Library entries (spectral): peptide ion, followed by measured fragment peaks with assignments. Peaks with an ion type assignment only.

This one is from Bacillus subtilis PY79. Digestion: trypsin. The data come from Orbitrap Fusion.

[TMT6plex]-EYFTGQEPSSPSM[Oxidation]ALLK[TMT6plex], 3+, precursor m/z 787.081
101.0708 / 5.0 [imm. Q], 120.0809 / 9.8 [imm. F], 136.0759 / 20.1 [imm. Y], 230.1706 / 100.0 [whole tag], 314.1174 / 4.8 [internal PSM[Oxidation]-H2O], 331.2186 / 9.8 [a1], 332.1281 / 5.2 [internal PSM[Oxidation]], 359.2139 / 21.9 [b1]
369.1768 / 8.3 [internal PSSP], 376.2768 / 79.0 [y1], 403.1656 / 8.1 [internal PSM[Oxidation]A], 489.3615 / 65.6 [y2], 494.2822 / 6.8 [a2], 522.2778 / 34.3 [b2], 602.4462 / 33.0 [y3], 641.3527 / 10.2 [a3]
669.3465 / 37.1 [b3], 673.4833 / 30.6 [y4], 742.3995 / 7.6 [a4], 752.3843 / 8.6 [b4-H2O], 756.5215 / 12.9 [y5-CH4SO], 770.3950 / 35.2 [b4], 809.4053 / 6.5 [b5-H2O], 827.4175 / 25.8 [b5]
843.5528 / 13.4 [y6-CH4SO], 927.4794 / 21.8 [a6], 940.6064 / 27.4 [y7-CH4SO], 955.4756 / 47.3 [b6], 1004.6064 / 5.5 [y7], 1056.5206 / 15.8 [a7], 1084.5195 / 48.7 [b7]
Posterior probability: 0.99

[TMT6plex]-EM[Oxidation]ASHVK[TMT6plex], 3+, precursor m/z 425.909
110.0714 / 84.1 [imm. H], 197.1036 / 4.2 [internal SH-CO], 209.1401 / 6.8 [internal HV-CO], 225.0986 / 4.1 [internal SH], 230.1706 / 41.7 [whole tag], 237.1351 / 3.3 [internal HV], 331.2187 / 18.1 [a1], 350.2219 / 3.1 [y4 2+]
359.2138 / 24.8 [b1], 376.2768 / 100.0 [y1], 392.1883 / 2.5 [b5-H2O 2+], 404.5775 / 6.8 [precursor-CH4SO 3+], 442.2513 / 19.3 [b2-CH4SO], 475.3457 / 94.5 [y2], 506.2493 / 16.7 [b2], 513.2889 / 33.2 [b3-CH4SO]
549.2926 / 10.1 [a3], 577.2873 / 14.4 [b3], 600.3214 / 57.9 [b4-CH4SO], 612.4048 / 31.9 [y3], 636.3250 / 4.5 [a4], 646.3088 / 7.3 [b4-H2O], 664.3204 / 21.0 [b4], 699.4387 / 3.5 [y4]
737.3782 / 16.7 [b5-CH4SO]
Posterior probability: 0.99

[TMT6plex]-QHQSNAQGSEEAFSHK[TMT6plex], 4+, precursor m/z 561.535
101.0710 / 16.3 [imm. Q], 102.0550 / 7.0 [imm. E], 110.0714 / 27.5 [imm. H], 120.0808 / 29.3 [imm. F], 230.1705 / 65.5 [whole tag], 248.1479 / 11.8 [b2 2+], 259.0928 / 6.5 [internal EE], 273.1199 / 6.1 [internal SNA]
330.2346 / 9.5 [a1], 355.6937 / 18.0 [b4 2+], 358.2296 / 41.6 [b1], 376.2766 / 95.9 [y1], 467.2936 / 56.5 [a2], 495.2892 / 78.9 [b2], 513.3361 / 87.3 [y2], 529.7775 / 7.8 [y7-H2O 2+]
595.3521 / 12.9 [a3], 600.3678 / 100.0 [y3], 623.3486 / 69.8 [b3], 692.3676 / 17.0 [b4-H2O], 710.3785 / 9.2 [b4], 747.4385 / 59.2 [y4], 806.4114 / 31.7 [b5-H2O], 807.3917 / 11.3 [b5-NH3]
818.4750 / 37.1 [y5], 824.4230 / 55.2 [b5], 878.4332 / 13.4 [b6-NH3], 895.4624 / 61.6 [b6], 947.5145 / 21.1 [y6], 1006.4922 / 12.2 [b7-NH3], 1023.5267 / 19.4 [b7], 1080.5432 / 21.7 [b8]
1149.5636 / 18.1 [b9-H2O], 1163.5889 / 12.2 [y8], 1220.6158 / 38.4 [y9], 1278.6046 / 18.3 [b10-H2O], 1425.6610 / 10.8 [b11]
Posterior probability: 0.99

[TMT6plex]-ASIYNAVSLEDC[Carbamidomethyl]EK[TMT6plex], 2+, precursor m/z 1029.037
133.0433 / 4.6 [imm. C(cam)], 136.0760 / 9.3 [imm. Y], 230.1709 / 100.0 [whole tag], 273.2135 / 11.0 [a1], 301.2086 / 16.4 [b1], 360.2466 / 9.4 [a2], 376.2776 / 54.2 [y1], 388.2413 / 36.6 [b2]
473.3311 / 19.6 [a3], 483.3148 / 5.1 [b3-H2O], 501.3271 / 22.4 [b3], 505.3215 / 8.4 [y2], 636.3970 / 6.5 [a4], 664.3917 / 14.2 [b4], 665.3536 / 23.0 [y3], 750.4440 / 4.3 [a5]
778.4362 / 30.7 [b5], 780.3820 / 9.3 [y4], 821.4794 / 8.1 [a6], 849.4731 / 27.5 [b6], 909.4263 / 7.8 [y5], 948.5421 / 10.1 [b7], 1022.5110 / 5.9 [y6], 1035.5732 / 9.8 [b8]
1109.5436 / 20.6 [y7], 1208.6112 / 7.5 [y8], 1393.6960 / 5.7 [y10]
Posterior probability: 0.99

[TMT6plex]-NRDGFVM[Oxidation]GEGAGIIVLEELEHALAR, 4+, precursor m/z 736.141
110.0713 / 8.6 [imm. H], 120.0807 / 15.3 [imm. F], 175.1190 / 12.5 [y1], 185.1649 / 7.0 [internal IV-CO], 213.1599 / 5.4 [internal IV], 215.1391 / 5.8 [internal LE-CO], 230.1704 / 11.1 [whole tag], 243.1342 / 7.4 [internal LE]
359.2411 / 7.4 [y3], 430.2784 / 18.5 [y4], 567.3378 / 45.5 [y5], 615.3427 / 19.5 [b3], 678.3698 / 5.9 [y6-H2O], 696.3809 / 34.7 [y6], 809.4653 / 34.2 [y7], 920.4951 / 14.0 [y8-H2O]
938.5074 / 41.6 [y8], 1049.5385 / 18.9 [y9-H2O], 1067.5507 / 63.6 [y9], 1180.6356 / 64.0 [y10], 1279.7050 / 25.7 [y11], 1372.6809 / 50.2 [b12-CH4SO], 1419.6514 / 5.1 [b12-NH3], 1485.7603 / 34.6 [b13-CH4SO]
1486.7565 / 41.0 [b13-CH4SO M+1], 1549.7539 / 78.0 [b13], 1550.7551 / 100.0 [b13 M+1], 1662.8365 / 39.3 [b14], 1663.8396 / 51.5 [b14 M+1], 1761.9082 / 12.8 [b15]
Posterior probability: 0.99

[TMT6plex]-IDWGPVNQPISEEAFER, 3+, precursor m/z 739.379
120.0812 / 8.0 [imm. F], 169.1341 / 6.8 [internal PV-CO], 175.1195 / 11.8 [y1], 183.1498 / 10.6 [internal PI-CO], 197.1291 / 2.8 [internal PV], 211.1449 / 3.0 [internal PI], 217.0827 / 2.9 [internal SE], 230.1710 / 23.6 [whole tag]
243.1098 / 3.2 [internal NQ], 304.1629 / 3.2 [y2], 311.1726 / 3.7 [internal PVN], 315.2607 / 4.5 [a1], 343.2556 / 6.8 [b1], 346.1260 / 3.1 [internal SEE], 434.2055 / 2.8 [y3-NH3], 451.2317 / 2.8 [y3]
458.2832 / 29.4 [b2], 522.2696 / 10.8 [y4], 616.3691 / 7.8 [a3], 644.3641 / 20.6 [b3], 651.3124 / 10.6 [y5], 673.3885 / 3.5 [a4], 683.3750 / 3.8 [b4-H2O], 701.3846 / 100.0 [b4]
780.3549 / 6.7 [y6], 798.4382 / 11.4 [b5], 867.3873 / 36.3 [y7], 869.5110 / 19.8 [a6], 897.5063 / 18.8 [b6], 980.4710 / 14.3 [y8], 1011.5484 / 12.2 [b7], 1059.5148 / 2.9 [y9-H2O]
1077.5242 / 62.8 [y9], 1111.6134 / 2.7 [a8], 1122.5803 / 3.1 [b8-NH3], 1139.6079 / 9.3 [b8], 1187.5739 / 4.0 [y10-H2O], 1188.5570 / 7.0 [y10-NH3], 1205.5847 / 3.0 [y10]
Posterior probability: 0.99